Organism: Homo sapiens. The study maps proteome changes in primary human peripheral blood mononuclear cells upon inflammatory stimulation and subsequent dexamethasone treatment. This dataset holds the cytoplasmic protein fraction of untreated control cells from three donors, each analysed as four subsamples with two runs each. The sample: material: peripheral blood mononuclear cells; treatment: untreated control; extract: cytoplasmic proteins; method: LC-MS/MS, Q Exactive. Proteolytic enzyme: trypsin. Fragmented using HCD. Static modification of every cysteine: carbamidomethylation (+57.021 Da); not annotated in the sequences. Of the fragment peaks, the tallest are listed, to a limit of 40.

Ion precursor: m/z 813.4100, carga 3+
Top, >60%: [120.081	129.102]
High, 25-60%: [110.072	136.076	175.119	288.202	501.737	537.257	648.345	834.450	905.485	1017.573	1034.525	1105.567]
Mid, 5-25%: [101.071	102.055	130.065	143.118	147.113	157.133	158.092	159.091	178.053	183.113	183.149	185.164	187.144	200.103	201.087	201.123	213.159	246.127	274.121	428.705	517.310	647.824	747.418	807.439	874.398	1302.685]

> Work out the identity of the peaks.
immonium Q 101.071, immonium E 102.055, immonium F 120.081, y(1)-NH3 158.092, y(1) 175.119, int AQ 200.103, int AE 201.087, a(2) 246.127, b(2) 274.121, y(2) 288.202, b(8)-H2O++ 428.705, b(9)++ 501.737, y(4) 517.310, b(10)++ 537.257, y(5) 648.345, y(6) 747.418, y(7) 834.450, y(8) 905.485, y(9) 1034.525, y(10) 1105.567

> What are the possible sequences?
CIKNDATAQAFLAEASVMTQLR
How sure: almost certain